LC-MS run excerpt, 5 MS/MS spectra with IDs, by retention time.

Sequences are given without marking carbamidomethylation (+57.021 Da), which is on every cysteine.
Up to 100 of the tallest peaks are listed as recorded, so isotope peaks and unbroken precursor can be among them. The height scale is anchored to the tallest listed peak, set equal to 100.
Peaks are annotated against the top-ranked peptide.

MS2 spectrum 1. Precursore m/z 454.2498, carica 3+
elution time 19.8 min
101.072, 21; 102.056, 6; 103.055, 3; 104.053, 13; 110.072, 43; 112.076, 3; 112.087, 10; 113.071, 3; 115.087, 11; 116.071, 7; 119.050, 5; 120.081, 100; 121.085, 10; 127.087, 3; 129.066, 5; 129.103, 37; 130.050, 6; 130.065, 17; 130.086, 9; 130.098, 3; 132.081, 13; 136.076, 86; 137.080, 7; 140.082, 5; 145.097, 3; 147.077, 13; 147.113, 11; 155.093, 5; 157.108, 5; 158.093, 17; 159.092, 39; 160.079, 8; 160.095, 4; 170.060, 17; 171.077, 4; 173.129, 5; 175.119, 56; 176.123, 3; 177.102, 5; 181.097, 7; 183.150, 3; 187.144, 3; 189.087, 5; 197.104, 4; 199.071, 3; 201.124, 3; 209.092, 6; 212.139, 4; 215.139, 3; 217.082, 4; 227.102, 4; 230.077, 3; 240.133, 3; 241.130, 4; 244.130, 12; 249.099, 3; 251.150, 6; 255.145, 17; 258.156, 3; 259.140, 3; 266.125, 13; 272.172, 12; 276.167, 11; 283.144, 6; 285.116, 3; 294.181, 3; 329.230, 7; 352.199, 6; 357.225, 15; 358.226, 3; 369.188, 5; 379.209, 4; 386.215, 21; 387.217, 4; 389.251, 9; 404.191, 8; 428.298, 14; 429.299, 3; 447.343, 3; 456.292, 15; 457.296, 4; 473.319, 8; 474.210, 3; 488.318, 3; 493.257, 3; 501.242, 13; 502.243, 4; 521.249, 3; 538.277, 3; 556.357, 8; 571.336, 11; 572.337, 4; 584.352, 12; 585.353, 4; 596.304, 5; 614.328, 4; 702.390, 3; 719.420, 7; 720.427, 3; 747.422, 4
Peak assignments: 101.07 imm Q, 112.09 imm R-17, 136.08 imm Y, 137.08 imm Y+i, 157.11 y1-18, 158.09 y1-17, 175.12 y1, 176.12 y1+i, 241.13 b2-17, 255.15 y2-17, 258.16 b2, 272.17 y2, 329.23 a3, 357.23 b3, 358.23 b3+i, 369.19 y3-17, 386.22 y3, 387.22 y3+i, 428.30 a4, 429.30 a4+i, 456.29 b4, 457.30 b4+i, 501.24 y4, 502.24 y4+i, 556.36 a5, 584.35 b5, 585.35 b5+i, 614.33 y5, 719.42 a6, 720.43 a6+i, 747.42 b6
Best candidate: RTVVQYLN[Deamidated]NPR, probability 0.99

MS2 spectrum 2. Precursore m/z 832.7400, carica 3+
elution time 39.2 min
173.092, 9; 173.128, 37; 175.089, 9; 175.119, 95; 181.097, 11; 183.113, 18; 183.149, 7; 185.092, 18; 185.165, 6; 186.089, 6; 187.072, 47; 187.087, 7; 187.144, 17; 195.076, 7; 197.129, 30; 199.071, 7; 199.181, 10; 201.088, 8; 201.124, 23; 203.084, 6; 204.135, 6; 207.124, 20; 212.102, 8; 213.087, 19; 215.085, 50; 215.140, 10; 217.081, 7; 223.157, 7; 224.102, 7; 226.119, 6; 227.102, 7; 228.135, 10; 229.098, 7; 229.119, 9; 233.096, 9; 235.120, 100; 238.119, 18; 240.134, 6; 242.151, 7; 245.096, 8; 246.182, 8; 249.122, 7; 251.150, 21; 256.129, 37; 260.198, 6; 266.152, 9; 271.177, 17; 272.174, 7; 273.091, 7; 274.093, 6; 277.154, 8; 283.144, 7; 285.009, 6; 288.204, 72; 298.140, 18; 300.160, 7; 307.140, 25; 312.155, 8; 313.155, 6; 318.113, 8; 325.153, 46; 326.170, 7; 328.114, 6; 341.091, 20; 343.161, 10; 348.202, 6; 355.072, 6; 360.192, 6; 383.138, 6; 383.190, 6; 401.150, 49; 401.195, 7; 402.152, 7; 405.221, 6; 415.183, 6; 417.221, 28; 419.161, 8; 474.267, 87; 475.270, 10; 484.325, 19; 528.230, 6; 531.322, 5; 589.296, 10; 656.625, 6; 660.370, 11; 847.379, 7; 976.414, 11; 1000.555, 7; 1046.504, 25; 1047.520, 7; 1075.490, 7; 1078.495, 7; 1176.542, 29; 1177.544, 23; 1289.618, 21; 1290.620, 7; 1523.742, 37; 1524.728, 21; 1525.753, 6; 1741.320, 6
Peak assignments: 175.12 y1, 187.07 b2, 238.12 int PAS-18, 256.13 int PAS, 271.18 y2-17, 288.20 y2, 318.11 b3, 343.16 int PASS, 348.20 int PHI, 401.15 b4-18, 402.15 b4-18+i, 415.18 y7-18(2+), 417.22 int AMTL, 419.16 b4, 474.27 y4, 475.27 y4+i, 589.30 y5, 847.38 y7, 976.41 y8, 1075.49 y9, 1176.54 y10, 1177.54 y10+i, 1289.62 y11, 1290.62 y11+i, 1523.74 y13
Best candidate: DAMTLPASSVPHITVEEEDGEIR, probability 0.99

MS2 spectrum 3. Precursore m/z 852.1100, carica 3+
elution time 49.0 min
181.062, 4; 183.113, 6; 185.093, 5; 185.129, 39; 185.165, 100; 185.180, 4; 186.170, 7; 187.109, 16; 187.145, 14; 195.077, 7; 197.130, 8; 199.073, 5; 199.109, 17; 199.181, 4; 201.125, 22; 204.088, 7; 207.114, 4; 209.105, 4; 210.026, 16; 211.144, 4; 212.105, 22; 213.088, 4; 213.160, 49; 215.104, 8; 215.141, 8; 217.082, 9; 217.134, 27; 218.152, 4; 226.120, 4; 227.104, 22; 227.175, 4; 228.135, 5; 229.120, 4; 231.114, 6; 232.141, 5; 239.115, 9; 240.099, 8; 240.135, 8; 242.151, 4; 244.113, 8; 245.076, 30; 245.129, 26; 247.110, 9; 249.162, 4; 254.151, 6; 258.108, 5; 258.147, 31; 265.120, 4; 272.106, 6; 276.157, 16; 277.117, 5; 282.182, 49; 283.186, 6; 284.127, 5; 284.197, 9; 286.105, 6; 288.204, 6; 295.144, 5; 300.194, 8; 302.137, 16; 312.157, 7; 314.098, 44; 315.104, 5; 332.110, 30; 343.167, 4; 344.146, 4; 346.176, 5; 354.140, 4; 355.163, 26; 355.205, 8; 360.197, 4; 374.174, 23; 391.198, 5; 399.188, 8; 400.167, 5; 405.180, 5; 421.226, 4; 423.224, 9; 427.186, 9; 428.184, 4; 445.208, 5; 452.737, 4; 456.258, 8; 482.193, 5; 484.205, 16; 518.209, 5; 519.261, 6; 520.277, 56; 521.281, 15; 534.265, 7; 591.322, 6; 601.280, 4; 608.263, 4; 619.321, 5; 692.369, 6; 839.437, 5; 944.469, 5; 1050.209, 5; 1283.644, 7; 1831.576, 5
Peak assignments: 185.17 a2, 186.17 a2+i, 213.16 b2, 258.15 y2-18, 276.16 y2, 282.18 b3-18, 283.19 b3-18+i, 284.13 int SVD-18, 300.19 b3, 302.14 int SVD, 314.10 int DES-18, 315.10 int DES-18+i, 332.11 int DES, 344.15 int VDE, 355.16 int PEQ, 374.17 int PFE, 405.18 int QEF, 423.22 y3, 445.21 int APFE, 484.21 int PEQE, 520.28 y4, 521.28 y4+i, 591.32 y5, 692.37 y6, 839.44 y7
Best candidate: VLSVDESIIKPEQEFFTAPFEK isolated at M+1, probability 0.90

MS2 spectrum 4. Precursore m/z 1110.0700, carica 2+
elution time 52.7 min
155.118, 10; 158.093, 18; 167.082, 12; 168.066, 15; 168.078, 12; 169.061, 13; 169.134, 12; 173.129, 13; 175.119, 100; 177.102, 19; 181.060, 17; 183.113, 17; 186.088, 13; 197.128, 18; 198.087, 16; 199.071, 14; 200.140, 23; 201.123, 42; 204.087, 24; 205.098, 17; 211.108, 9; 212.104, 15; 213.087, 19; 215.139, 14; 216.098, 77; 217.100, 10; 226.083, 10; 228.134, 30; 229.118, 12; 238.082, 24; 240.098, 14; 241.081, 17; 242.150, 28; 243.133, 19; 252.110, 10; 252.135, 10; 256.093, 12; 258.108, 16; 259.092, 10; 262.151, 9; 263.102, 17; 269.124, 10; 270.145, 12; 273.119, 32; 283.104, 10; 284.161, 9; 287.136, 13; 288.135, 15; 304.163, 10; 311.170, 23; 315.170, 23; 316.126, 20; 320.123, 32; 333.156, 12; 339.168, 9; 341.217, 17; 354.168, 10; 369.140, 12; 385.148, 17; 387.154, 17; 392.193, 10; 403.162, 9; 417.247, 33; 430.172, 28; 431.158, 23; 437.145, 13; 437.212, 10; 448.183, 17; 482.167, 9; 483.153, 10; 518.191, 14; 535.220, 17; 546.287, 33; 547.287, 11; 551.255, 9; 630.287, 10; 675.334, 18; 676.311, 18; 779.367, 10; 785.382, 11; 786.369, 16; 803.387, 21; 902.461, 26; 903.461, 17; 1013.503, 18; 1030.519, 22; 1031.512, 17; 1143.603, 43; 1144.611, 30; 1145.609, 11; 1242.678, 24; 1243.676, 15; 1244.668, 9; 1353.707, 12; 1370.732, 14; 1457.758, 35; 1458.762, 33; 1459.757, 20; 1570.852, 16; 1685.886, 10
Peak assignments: 158.09 y1-17, 173.13 a2, 175.12 y1, 183.11 b2-18, 201.12 b2, 273.12 int SQG, 287.14 y2-17, 304.16 y2, 311.17 b3-18, 320.12 int GFD, 333.16 int QGF, 341.22 int QVL, 369.14 int QEE-18, 387.15 int QEE, 417.25 y3, 448.18 int QGFD, 546.29 y4, 547.29 y4+i, 630.29 b6-18, 675.33 y5, 785.38 y6-18, 786.37 y6-17, 803.39 y6, 902.46 y7, 903.46 y7+i, 1013.50 y8-17, 1030.52 y8, 1143.60 y9, 1144.61 y9+i, 1145.61 y9+2i, 1242.68 y10, 1243.68 y10+i, 1353.71 y11-17, 1370.73 y11, 1457.76 y12, 1458.76 y12+i, 1459.76 y12+2i, 1570.85 y13, 1685.89 y14
Best candidate: ISQGFDISQVLQVQEELER isolated at M+1, probability 0.90

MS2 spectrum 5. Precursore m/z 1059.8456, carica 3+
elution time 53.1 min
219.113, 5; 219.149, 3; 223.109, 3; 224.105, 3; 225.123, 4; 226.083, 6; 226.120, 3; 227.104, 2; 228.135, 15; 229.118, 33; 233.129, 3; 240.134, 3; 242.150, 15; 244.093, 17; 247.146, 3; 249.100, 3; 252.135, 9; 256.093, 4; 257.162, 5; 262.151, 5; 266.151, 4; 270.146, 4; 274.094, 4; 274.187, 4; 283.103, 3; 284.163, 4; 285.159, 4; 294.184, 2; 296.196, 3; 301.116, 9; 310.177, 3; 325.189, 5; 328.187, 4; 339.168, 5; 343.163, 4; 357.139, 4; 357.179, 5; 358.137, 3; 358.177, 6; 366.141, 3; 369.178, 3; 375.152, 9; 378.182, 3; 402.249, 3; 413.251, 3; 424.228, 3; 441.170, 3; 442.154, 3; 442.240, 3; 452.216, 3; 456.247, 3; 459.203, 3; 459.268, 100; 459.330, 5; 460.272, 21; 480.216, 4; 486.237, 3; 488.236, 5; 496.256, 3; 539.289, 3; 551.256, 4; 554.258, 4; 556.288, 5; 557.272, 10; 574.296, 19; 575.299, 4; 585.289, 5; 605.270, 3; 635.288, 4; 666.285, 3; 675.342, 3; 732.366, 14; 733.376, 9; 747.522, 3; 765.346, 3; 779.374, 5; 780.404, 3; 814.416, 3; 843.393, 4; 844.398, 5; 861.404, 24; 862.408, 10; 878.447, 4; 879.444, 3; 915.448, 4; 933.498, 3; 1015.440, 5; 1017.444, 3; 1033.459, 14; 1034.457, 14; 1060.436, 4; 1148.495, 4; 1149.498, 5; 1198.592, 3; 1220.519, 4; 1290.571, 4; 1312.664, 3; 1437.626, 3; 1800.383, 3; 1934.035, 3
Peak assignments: 219.11 int FA, 219.15 int VF-28, 226.08 int NE-18, 228.14 int IN, 229.12 b2, 242.15 int IQ, 244.09 int NE, 247.15 int VF, 257.16 y2-17, 274.19 y2, 301.12 int N[Deamidated]GQ, 339.17 int EIN-18, 357.18 int EIN, 358.14 int NEN, 358.18 y7-17(2+), 375.15 int TGTD, 402.25 y3, 442.24 y4-17, 456.25 b4, 459.27 y4, 460.27 y4+i, 480.22 y9-17(2+), 557.27 y5-17, 574.30 y5, 575.30 y5+i, 585.29 b5, 675.34 y6, 732.37 y7, 733.38 y7+i, 843.39 y8-18, 861.40 y8, 862.41 y8+i, 1015.44 y10-18, 1033.46 y10, 1034.46 y10+i, 1148.50 y11, 1149.50 y11+i, 1290.57 y13, 1437.63 y14
Best candidate: VEINENTLTGTDIIQVFAADGDEGTN[Deamidated]GQVR, probability 0.90

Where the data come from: The specimen is from Homo sapiens. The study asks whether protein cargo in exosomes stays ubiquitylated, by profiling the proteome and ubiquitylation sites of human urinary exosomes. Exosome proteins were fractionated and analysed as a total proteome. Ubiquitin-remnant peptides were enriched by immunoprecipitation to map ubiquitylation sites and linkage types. Urinary exosomes isolated from human urine; proteins digested, peptides fractionated for deep proteome analysis; ubiquitin-remnant (K-GG) peptides enriched by immunoprecipitation; LC-MS/MS on Q Exactive. Experimental condition: material: urinary exosomes. Proteins were cut into peptides with trypsin. Fragmentation was done with HCD.